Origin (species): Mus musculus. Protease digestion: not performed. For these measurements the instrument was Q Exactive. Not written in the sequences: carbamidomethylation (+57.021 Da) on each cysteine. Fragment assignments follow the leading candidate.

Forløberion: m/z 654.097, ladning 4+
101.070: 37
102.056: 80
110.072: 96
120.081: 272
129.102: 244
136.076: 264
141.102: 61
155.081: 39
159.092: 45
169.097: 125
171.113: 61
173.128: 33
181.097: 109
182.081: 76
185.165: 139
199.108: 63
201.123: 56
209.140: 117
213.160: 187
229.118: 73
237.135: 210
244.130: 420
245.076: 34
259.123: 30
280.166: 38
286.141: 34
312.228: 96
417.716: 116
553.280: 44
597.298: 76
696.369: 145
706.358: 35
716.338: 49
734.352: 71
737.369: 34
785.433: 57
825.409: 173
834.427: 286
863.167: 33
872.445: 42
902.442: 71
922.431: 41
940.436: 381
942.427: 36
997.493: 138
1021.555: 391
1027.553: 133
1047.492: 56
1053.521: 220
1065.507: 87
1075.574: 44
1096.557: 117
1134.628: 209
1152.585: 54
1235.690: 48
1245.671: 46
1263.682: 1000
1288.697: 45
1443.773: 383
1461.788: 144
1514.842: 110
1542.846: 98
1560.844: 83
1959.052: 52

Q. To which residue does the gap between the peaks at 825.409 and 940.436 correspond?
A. The match is aspartate (D): gap 115.027, residue mass 115.027.

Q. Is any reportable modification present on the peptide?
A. No, none to report.

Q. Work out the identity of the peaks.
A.
102.056	imm. E
110.072	imm. H
120.081	imm. F
136.076	imm. Y
171.113	internal-AV
173.128	internal-TV-28
181.097	internal-PT-18
182.081	y1
185.165	internal-VI-28
199.108	internal-PT
201.123	internal-TV
209.140	a2
213.160	internal-VI
229.118	internal-DL
237.135	b2
245.076	internal-DE
597.298	y5
696.369	y6
825.409	y7
922.431	y8-18
940.436	y8
1021.555	b9
1053.521	y9
1134.628	b10
1152.585	y10
1235.690	a11
1245.671	b11-18
1263.682	b11
1443.773	b13-18
1461.788	b13
1542.846	b14-18
1560.844	b14

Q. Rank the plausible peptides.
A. HVPRAVFVDLEPTVIDEVRTGTY
Confidence: high

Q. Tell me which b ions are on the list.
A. b2, b9, b10, b11, b13 and b14.

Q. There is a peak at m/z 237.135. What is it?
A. Identity of m/z 237.135: b2 - the first 2 residues (HV), charge 1+.

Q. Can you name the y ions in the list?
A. y1, y5, y6, y7, y8, y9 and y10.